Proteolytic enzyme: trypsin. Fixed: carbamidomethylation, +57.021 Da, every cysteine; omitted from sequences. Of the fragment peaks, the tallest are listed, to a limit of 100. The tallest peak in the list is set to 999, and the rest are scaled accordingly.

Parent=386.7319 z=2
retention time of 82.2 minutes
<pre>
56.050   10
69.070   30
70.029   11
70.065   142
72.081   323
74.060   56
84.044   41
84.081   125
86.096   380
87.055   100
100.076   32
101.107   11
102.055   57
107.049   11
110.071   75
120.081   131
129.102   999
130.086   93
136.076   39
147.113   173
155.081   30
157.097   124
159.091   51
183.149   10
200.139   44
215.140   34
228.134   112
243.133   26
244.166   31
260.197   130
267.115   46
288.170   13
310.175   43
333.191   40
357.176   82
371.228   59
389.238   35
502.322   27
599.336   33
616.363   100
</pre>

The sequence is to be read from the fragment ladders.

Precursor (2+) at m/z 386.7319: neutral mass 771.449 Da.

y ladder from the C-terminus, baseline water + proton = 19.018:
y1 147.113: +128.095 = K
y2 260.197: +113.084 = L/I
y3 389.238: +129.041 = E
y4 502.322: +113.084 = L/I
y5 616.363: +114.041 = N
Last y -> MH+ (whole peptide): 156.09 = a gap, perhaps R, or G + V

So far the sequence reads [156.09 Da]NLELK, with masses in place of the unread parts. Mass does not tell L from I, so L stands for either.

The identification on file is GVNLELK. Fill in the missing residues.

- GV: calculated 156.090, observed 156.09
Peptide mass: 771.449 Da (calculated).

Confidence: very strong
What each peak is:
- imm V, 72.081
- imm E-H2O, 84.044
- imm K-NH3, 84.081
- imm L/I, 86.096
- imm N, 87.055
- imm K, 101.107
- imm E, 102.055
- a2, 129.102
- y1-NH3, 130.086
- y1, 147.113
- b2, 157.097
- internal NL-CO, 200.139
- internal LE-CO, 215.140
- internal NL, 228.134
- internal LE, 243.133
- y2, 260.197
- internal NLE, 357.176
- y3-H2O, 371.228
- y3, 389.238
- y4, 502.322
- y5-NH3, 599.336
- y5, 616.363